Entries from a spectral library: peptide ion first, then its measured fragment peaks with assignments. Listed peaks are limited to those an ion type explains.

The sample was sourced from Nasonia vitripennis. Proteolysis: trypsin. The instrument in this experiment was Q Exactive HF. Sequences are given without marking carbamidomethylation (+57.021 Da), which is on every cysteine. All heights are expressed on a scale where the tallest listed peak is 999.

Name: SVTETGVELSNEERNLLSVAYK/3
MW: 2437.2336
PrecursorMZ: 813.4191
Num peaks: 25
187.107 523 b2
203.102 227 internal-TE-CO
213.086 89 internal-TE-H2O
231.097 321 internal-TE
270.144 128 b3-H2O
288.154 188 b3
310.175 241 y2
314.134 67 internal-TET-H2O
332.144 124 internal-TET
381.213 222 y3
399.185 143 b4-H2O
480.281 89 y4
567.312 190 y5
680.399 56 y6
761.896 200 y13 2+
818.437 244 y14 2+
882.956 603 y15 2+
932.491 216 y16 2+
961.002 861 y17 2+
1002.512 81 y18-H2O 2+
1011.526 999 y18 2+
1067.055 79 y19-H2O 2+
1076.050 324 y19 2+
1117.569 113 y20-H2O 2+
1126.577 918 y20 2+
Probability correct: 99%

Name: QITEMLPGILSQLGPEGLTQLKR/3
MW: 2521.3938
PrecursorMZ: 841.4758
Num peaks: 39
175.119 125 y1
199.180 173 internal-IL-CO
214.155 421 a2
216.097 85 internal-SQ
224.139 59 b2-H2O
227.175 155 internal-IL
231.097 153 internal-TE
242.150 146 b2
268.166 88 internal-LPG
326.169 97 b3-NH3
362.138 131 internal-TEM
381.248 69 internal-LPGI
455.213 327 b4-NH3
521.308 78 y9 2+
549.816 107 y10 2+
585.264 76 b5-H2O
586.254 112 b5-NH3
596.340 75 internal-PGILSQ
645.403 73 y5
698.352 166 b6-H2O
699.345 70 b6-NH3
713.905 58 y13 2+
716.361 59 b6
770.449 59 y14 2+
815.512 106 y7
835.470 74 precursor-H2O 3+
904.024 999 y17 2+
960.567 179 y18 2+
965.513 101 b9-H2O
1026.085 78 y19 2+
1041.606 311 y9
1090.596 73 y20 2+
1098.624 684 y10
1141.136 201 y21 2+
1211.708 207 y11
1339.764 78 y12
1426.800 145 y13
1539.878 94 y14
1807.051 119 y17
Probability correct: 99%

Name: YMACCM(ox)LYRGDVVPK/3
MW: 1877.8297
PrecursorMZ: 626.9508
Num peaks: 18
130.086 101 y1-NH3
136.075 778 imm(Y)
147.112 201 y1
169.133 60 internal-VP-CO
197.128 141 internal-VP
226.155 161 y2-H2O
244.165 999 y2
267.116 586 a2
295.111 159 b2
343.233 51 y3
442.300 39 y4
677.343 38 y11 2+
725.349 50 y12-CH4SO 2+
757.352 50 y12 2+
760.866 149 y13-CH4SO 2+
792.870 198 y13 2+
858.393 52 y14 2+
1472.606 60 b12-CH4SO
Probability correct: 99%

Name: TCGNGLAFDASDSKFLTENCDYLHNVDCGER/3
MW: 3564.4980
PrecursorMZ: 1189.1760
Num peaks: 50
262.085 422 b2
433.149 173 b4
473.145 153 b5-NH3
490.172 144 b5
493.708 221 y8 2+
521.213 938 y4
575.260 235 a6
585.244 331 b6-H2O
586.232 298 b6-NH3
603.254 193 b6
631.782 139 y10 2+
636.238 365 y5
656.281 247 b7-H2O
657.270 276 b7-NH3
674.291 115 b7
735.305 238 y6
804.336 143 b8-NH3
826.333 159 y13 2+
849.351 664 y7
936.385 150 b9
941.377 252 y15 2+
986.409 787 y8
997.916 179 y16 2+
1071.452 202 y17 2+
1099.493 317 y9
1102.143 156 y29 3+
1102.476 351 y29 3+ isotope
1135.500 121 y18 2+
1179.029 475 y19 2+
1183.167 157 precursor-H2O 3+
1183.497 598 precursor-NH3 3+
1209.488 120 b12
1236.531 138 y20 2+
1262.557 408 y10
1280.047 235 y21 2+
1307.060 122 y22-NH3 2+
1315.559 555 y22 2+
1364.574 155 y23-NH3 2+
1373.074 519 y23 2+
1377.580 146 y11
1438.098 217 y24-NH3 2+
1446.606 791 y24 2+
1482.125 999 y25 2+
1523.145 115 b27 2+
1537.624 121 y12
1567.179 217 y27 2+
1651.656 219 y13
1881.758 202 y15
1994.835 130 y16
2141.893 116 y17
Probability correct: 99%